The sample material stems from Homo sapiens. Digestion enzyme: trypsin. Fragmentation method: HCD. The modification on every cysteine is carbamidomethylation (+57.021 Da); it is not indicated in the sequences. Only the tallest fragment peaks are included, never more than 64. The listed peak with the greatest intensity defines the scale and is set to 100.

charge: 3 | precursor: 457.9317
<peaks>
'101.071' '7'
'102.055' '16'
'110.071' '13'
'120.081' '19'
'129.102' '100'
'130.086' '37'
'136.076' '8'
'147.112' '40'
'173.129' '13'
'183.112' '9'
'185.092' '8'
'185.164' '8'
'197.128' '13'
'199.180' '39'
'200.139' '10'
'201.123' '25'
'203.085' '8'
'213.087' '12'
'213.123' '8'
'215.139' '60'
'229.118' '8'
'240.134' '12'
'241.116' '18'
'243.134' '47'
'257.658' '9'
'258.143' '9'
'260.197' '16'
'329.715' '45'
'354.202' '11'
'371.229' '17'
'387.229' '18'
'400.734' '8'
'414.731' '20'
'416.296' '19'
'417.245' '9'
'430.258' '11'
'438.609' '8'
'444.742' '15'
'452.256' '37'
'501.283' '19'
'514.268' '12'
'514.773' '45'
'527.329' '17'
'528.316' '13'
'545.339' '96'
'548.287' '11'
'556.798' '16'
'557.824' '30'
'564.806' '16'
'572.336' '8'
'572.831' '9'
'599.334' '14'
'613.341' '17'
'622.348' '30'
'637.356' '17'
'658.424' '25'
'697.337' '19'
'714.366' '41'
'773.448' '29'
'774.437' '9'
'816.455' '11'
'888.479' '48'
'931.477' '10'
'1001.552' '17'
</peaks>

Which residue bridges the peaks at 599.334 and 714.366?
gap=115.032; residue=aspartate (D); residue mass=115.027

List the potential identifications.
* KELIDDIERLK: 99%

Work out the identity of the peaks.
102.06	imm(E)
129.10	y_1-H2O
130.09	y_1-NH3
147.11	y_1
200.14	y_3-NH3(2+)
201.12	int ID-CO
215.14	int EL-CO
229.12	int ID
240.13	b_2-H2O
241.12	b_2-NH3
243.13	int EL
258.14	b_2
260.20	y_2
329.72	y_5(2+)
354.20	b_3-NH3
371.23	b_3
387.23	y_6(2+)
416.30	y_3
444.74	y_7(2+)
452.26	p-NH3(3+)
501.28	y_8(2+)
527.33	y_4-H2O
528.32	y_4-NH3
545.34	y_4
548.29	b_9-NH3(2+)
556.80	b_9(2+)
557.82	y_9(2+)
599.33	b_5
613.34	b_10(2+)
622.35	y_10(2+)
658.42	y_5
697.34	b_6-NH3
714.37	b_6
773.45	y_6
888.48	y_7
1001.55	y_8

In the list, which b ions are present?
b2, b3, b5, b6, b9 and b10.